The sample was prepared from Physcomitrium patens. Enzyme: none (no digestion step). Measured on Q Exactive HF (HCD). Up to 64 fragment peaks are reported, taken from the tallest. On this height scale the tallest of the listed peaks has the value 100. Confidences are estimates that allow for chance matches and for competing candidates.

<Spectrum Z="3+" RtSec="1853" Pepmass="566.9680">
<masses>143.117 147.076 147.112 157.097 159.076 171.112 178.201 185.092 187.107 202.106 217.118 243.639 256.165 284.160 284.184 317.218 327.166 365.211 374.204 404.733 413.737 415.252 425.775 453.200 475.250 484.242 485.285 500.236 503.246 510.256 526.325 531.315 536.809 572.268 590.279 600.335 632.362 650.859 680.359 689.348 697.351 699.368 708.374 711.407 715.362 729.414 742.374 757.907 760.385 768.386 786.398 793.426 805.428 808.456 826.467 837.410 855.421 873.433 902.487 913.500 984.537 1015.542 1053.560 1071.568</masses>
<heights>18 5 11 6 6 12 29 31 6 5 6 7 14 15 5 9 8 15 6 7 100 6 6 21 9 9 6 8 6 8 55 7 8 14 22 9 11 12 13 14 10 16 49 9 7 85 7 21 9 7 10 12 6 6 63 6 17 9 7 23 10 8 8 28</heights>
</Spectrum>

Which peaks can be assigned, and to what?
| m/z | ion |
|---|---|
| 147.112 | y1 |
| 317.218 | y3 |
| 531.315 | y5 |
| 632.362 | y6 |
| 729.414 | y7 |
| 365.211 | y7 2+ |
| 826.467 | y8 |
| 413.737 | y8 2+ |
| 913.500 | y9 |
| 984.537 | y10 |
| 1071.568 | y11 |
| 600.335 | y12 2+ |
| 650.859 | y13 2+ |
| 708.374 | y14 2+ |
| 757.907 | y15 2+ |
| 793.426 | y16 2+ |
| 185.092 | b2 |
| 284.160 | b3 |
| 500.236 | b5 |
| 715.362 | b7 |
| 786.398 | b8 |
| 873.433 | b9 |
| 711.407 | y7-H2O |
| 808.456 | y8-H2O |
| 404.733 | y8-H2O 2+ |
| 1053.560 | y11-H2O |
| 699.368 | y14-H2O 2+ |
| 697.351 | b7-H2O |
| 768.386 | b8-H2O |
| 855.421 | b9-H2O |
| 157.097 | a2 |
| 256.165 | a3 |
| 143.117 | internal-AV-CO |
| 159.076 | internal-SA |
| 171.112 | internal-AV |
| 374.204 | internal-KSAS |
| 484.242 | internal-PTVDA |
| 510.256 | internal-PPTVD |

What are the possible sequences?
(+42.01)-AAVDTKSASPPTVDAVK
P(correct): 99%
Lower-ranked matches: none

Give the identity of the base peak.
The peak at m/z 413.737 belongs to y8 2+, i.e. the last 8 residues (PPTVDAVK), charge 2+.

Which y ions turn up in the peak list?
y1, y3, y5, y6, y7, y8, y9, y10, y11, y12, y13, y14, y15 and y16.